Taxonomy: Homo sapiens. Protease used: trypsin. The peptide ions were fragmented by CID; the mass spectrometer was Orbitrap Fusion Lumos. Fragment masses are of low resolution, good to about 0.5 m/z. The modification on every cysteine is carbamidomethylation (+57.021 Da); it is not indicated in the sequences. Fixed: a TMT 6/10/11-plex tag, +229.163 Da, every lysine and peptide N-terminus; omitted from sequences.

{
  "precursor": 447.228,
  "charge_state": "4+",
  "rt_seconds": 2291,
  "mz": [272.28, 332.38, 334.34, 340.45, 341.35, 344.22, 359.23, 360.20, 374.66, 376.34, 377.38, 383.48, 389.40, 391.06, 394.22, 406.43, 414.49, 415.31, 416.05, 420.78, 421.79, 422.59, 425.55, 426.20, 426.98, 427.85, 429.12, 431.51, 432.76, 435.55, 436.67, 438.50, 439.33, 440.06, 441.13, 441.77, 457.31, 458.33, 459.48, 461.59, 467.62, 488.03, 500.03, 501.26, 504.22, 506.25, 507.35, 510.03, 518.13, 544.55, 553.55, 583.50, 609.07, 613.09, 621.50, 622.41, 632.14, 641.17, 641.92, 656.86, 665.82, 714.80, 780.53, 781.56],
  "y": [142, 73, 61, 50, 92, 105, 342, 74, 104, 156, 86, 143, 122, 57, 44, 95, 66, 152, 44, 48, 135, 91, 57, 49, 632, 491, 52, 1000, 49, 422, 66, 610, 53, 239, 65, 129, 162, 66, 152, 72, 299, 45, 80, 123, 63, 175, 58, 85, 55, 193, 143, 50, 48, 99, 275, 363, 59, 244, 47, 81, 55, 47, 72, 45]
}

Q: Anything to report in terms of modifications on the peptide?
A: Yes. Modification list: oxidation on M8.

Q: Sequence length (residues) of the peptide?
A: Residues: 13.

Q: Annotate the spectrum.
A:
| m/z | ion |
|---|---|
| 435.55 | y7^2 |
| 359.23 | y3 |
| 641.17 | b9^2 |
| 506.25 | y4 |
| 457.31 | b2 |
| 459.48 | b6^2 |
| 553.55 | y9^2 |
| 272.28 | y2 |
| 344.22 | b1 |
| 341.35 | b4^2 |
| 510.03 | b7^2 |
| 360.20 | y3 isotope |
| 780.53 | b5 |
| 458.33 | b2 isotope |
| 507.35 | y4 isotope |
| 583.50 | b8^2 |
| 781.56 | b5 isotope |

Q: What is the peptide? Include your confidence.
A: {"NISHVHTM(ox)DFSPR": "secure"}

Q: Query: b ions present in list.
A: b1, b2, b4, b5, b6, b7, b8 and b9.

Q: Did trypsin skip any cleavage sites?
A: Missed cleavages: none.